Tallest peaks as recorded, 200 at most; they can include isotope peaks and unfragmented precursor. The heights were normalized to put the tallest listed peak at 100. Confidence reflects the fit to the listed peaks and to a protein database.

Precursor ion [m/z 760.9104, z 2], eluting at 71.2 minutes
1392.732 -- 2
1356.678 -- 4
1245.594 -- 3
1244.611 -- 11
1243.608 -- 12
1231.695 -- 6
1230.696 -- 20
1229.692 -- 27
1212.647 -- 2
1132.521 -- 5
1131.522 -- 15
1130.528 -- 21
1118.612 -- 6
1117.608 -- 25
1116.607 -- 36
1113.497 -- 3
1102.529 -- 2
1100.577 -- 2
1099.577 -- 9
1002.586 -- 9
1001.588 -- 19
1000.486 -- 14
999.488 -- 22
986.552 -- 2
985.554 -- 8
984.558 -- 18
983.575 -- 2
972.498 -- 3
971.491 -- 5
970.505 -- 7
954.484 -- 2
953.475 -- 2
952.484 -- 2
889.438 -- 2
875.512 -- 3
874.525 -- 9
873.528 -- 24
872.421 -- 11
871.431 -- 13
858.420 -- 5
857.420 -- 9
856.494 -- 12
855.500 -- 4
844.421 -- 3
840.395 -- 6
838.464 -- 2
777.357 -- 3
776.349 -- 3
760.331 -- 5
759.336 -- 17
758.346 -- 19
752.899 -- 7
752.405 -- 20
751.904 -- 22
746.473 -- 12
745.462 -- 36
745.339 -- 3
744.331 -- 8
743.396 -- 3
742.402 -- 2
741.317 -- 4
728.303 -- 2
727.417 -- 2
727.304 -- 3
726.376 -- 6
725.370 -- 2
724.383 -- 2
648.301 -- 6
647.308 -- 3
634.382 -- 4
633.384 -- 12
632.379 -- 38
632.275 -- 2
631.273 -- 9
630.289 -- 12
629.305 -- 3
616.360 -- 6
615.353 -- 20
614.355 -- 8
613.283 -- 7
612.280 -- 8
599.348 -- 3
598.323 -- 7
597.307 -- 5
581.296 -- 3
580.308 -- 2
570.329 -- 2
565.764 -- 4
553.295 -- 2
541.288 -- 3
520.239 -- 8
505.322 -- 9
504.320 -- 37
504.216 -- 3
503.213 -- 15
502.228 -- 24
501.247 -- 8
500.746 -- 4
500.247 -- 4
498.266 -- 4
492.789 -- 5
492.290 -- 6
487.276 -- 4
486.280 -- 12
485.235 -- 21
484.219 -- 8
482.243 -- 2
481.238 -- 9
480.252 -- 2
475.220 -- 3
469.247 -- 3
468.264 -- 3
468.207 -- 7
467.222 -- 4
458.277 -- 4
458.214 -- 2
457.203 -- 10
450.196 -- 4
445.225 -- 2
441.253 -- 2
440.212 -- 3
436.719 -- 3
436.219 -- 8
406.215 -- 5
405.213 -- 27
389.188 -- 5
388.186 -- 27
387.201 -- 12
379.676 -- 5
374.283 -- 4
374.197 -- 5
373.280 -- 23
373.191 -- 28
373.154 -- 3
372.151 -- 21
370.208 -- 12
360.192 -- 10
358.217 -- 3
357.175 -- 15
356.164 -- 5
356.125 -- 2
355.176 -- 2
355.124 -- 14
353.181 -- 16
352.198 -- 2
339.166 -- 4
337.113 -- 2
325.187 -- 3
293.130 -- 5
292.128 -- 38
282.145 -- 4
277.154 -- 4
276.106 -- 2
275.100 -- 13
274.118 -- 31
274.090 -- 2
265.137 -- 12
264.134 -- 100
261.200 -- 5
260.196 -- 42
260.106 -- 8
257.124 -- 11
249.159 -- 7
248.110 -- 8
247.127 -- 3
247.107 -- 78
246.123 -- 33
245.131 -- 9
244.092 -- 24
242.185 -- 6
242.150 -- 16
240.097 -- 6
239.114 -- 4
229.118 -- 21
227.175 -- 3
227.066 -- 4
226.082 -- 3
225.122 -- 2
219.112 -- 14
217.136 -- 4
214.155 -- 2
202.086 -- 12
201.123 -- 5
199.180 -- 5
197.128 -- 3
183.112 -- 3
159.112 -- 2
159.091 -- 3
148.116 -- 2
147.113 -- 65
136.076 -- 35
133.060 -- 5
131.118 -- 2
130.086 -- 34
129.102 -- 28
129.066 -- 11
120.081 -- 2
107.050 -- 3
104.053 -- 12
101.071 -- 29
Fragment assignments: 101.07 (a1); 104.05 (immonium M); 129.10 (y1-H2O); 130.09 (y1-NH3); 136.08 (immonium Y); 147.11 (y1); 148.12 (y1 M+1); 199.18 (int. LI-CO); 201.12 (int. LD-CO); 214.16 (int. QI-CO); 217.14 (int. ML-CO); 227.18 (int. LI); 229.12 (int. LD); 242.15 (int. QI); 242.19 (y2-H2O); 244.09 (int. DQ); 245.13 (int. ML); 249.16 (int. YL-CO); 257.12 (int. QQ); 260.11 (int. QM); 260.20 (y2); 261.20 (y2 M+1); 264.13 (a2); 265.14 (a2 M+1); 274.12 (b2-H2O); 275.10 (b2-NH3); 276.11 (b2-NH3 M+1); 277.15 (int. YL); 292.13 (b2); 293.13 (b2 M+1); 357.18 (int. LDQ); 358.22 (int. MLI); 370.21 (int. QQI); 372.15 (int. DQQ); 373.15 (int. DQQ M+1); 373.19 (int. IQM); 373.28 (y3); 374.20 (int. IQM M+1); 374.28 (y3 M+1); 387.20 (b3-H2O); 388.19 (b3-NH3); 389.19 (b3-NH3 M+1); 405.21 (b3); 406.22 (b3 M+1); 485.24 (int. LDQQ); 498.27 (int. QQIQ); 501.25 (int. QIQM); 502.23 (b4-H2O); 503.21 (b4-NH3); 504.22 (b4-NH3 M+1); 504.32 (y4); 505.32 (y4 M+1); 520.24 (b4); 615.35 (y10++); 630.29 (b5-H2O); 631.27 (b5-NH3); 632.28 (b5-NH3 M+1); 632.38 (y5); 633.38 (y5 M+1); 634.38 (y5 M+2); 648.30 (b5); 745.46 (y6); 751.90 (precursor-H2O++); 752.41 (precursor-H2O++ M+1); 758.35 (b6-H2O); 776.35 (b6); 777.36 (b6 M+1); 856.49 (y7-NH3); 871.43 (b7-H2O); 872.42 (b7-NH3); 873.53 (y7); 874.53 (y7 M+1); 889.44 (b7); 984.56 (y8-NH3); 985.55 (y8-NH3 M+1); 986.55 (y8-NH3 M+2); 999.49 (b8-H2O); 1000.49 (b8-H2O M+1); 1001.59 (y8); 1002.59 (y8 M+1); 1099.58 (y9-NH3); 1100.58 (y9-NH3 M+1); 1116.61 (y9); 1117.61 (y9 M+1); 1118.61 (y9 M+2); 1130.53 (b9-H2O); 1131.52 (b9-H2O M+1); 1132.52 (b9-H2O M+2); 1229.69 (y10); 1230.70 (y10 M+1); 1231.70 (y10 M+2); 1243.61 (b10-H2O); 1244.61 (b10-H2O M+1)
Match: QYLDQQIQMLIK
Assignment confidence: firm
Mods: none
Elemental formula: C68H113N17O20S
Error: -0.4 ppm
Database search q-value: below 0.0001
Order not shown by the fragments: Q1-Y2

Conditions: The sample comes from Drosophila melanogaster. The digest was prepared with trypsin. The instrument in this experiment was Q Exactive; ions were fragmented by HCD.